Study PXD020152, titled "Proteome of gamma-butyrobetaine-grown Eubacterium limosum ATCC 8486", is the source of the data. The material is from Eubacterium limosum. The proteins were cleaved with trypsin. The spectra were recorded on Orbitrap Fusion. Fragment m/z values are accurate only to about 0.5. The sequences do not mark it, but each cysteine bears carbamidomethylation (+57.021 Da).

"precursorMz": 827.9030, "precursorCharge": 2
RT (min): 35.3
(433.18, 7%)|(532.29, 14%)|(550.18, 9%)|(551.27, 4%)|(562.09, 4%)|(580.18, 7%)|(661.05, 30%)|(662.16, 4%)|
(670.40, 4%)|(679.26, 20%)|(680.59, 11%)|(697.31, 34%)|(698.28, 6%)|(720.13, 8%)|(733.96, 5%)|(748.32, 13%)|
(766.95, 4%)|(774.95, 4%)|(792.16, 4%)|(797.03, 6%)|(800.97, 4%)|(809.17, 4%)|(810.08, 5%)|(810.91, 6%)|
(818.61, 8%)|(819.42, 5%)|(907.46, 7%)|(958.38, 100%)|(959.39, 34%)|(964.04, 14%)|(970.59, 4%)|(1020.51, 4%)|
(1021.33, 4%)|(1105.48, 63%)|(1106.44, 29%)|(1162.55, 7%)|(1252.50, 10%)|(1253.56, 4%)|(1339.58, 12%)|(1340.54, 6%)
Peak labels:
mz,ion
532.29,y4
550.18,b5
551.27,b5 M+1
670.40,y11(2+)
679.26,b6-H2O
697.31,b6
698.28,b6 M+1
720.13,y12(2+)
748.32,y6
818.61,precursor-H2O(2+)
907.46,b8
958.38,y8
959.39,y8 M+1
1105.48,y9
1106.44,y9 M+1
1252.50,y10
1253.56,y10 M+1
1339.58,y11
1340.54,y11 M+1
Ranked matches:
#1 TDVSFFPLSEDEIR (confidence 99%)
Formula: C74H111N17O26
Monoisotopic mass: 1653.7886 Da
Mass error: +1.7 ppm
Cleavages seen: 7 of 13
Order taken from the database: T1-D2, P7-L8, S9-E10, D11-R14